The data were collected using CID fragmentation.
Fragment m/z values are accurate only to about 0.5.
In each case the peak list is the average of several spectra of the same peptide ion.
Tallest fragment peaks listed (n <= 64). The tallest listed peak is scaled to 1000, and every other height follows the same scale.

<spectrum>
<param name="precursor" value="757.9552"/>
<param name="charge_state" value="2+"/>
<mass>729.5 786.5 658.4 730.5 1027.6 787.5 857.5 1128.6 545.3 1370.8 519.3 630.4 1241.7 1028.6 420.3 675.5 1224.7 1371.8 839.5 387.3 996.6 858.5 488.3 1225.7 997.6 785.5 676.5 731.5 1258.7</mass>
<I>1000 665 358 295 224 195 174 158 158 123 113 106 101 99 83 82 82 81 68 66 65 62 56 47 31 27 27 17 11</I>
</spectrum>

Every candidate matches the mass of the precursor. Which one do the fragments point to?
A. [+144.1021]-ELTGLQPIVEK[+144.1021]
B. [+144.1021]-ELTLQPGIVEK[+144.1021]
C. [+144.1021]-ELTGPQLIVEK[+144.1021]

A fits best. For the b and y ions, the match counts are 14 for A, 11 for B and 10 for C.

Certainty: 99%
Labelled peaks: 387.3 -> b(2)+; 420.3 -> y(2)+; 488.3 -> b(3)+; 519.3 -> y(3)+; 545.3 -> b(4)+; 630.4 -> a(5)+; 658.4 -> b(5)+; 729.5 -> y(5)+; 730.5 -> y(5)+ isotope; 786.5 -> b(6)+; 787.5 -> b(6)+ isotope; 839.5 -> y(6)-H2O+; 857.5 -> y(6)+; 858.5 -> y(6)+ isotope; 996.6 -> b(8)+; 997.6 -> b(8)+ isotope; 1027.6 -> y(8)+; 1028.6 -> y(8)+ isotope; 1128.6 -> y(9)+; 1224.7 -> b(10)+; 1225.7 -> b(10)+ isotope; 1241.7 -> y(10)+